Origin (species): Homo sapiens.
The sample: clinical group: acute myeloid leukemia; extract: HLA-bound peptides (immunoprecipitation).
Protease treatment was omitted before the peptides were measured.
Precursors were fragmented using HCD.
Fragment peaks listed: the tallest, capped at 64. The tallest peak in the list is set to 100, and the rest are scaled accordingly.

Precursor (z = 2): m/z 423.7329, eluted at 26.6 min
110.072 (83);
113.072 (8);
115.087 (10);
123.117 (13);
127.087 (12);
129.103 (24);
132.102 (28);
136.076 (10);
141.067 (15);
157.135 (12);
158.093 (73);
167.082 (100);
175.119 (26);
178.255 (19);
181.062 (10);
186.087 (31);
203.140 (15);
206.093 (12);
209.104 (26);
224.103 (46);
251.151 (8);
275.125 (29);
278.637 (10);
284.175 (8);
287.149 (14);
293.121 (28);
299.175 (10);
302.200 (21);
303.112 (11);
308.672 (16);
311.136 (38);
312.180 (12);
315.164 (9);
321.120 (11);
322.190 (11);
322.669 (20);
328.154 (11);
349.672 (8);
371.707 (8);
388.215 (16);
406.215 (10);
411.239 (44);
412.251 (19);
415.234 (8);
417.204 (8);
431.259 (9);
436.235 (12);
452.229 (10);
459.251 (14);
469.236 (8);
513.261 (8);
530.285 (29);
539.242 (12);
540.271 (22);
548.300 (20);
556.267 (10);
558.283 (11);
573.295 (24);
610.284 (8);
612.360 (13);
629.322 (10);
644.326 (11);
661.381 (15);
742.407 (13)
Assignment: NALHHAAL [99%]
Modified residues: none; Chemical formula: C37H59N13O10; Share of listed intensity explained: 39%; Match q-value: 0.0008; Protein: E3 ubiquitin-protein ligase MIB1 (MIB1, Q86YT6); Location: 598-605
Peak annotations:
Imm-H: 110.072
a2: 158.093
y4: 411.239
b2: 186.087
y1: 132.102
b5: 573.295
y5: 548.300
b6(2+): 322.669
internal LHH: 388.215
y2: 203.140
y6: 661.381
b5(2+): 287.149
internal ALHH: 459.251
b4: 436.235
b6: 644.326
internal ALH: 322.190
b5-NH3: 556.267
b3: 299.175
b5-NH3(2+): 278.637
internal HHAA: 417.204
b7-NH3(2+): 349.672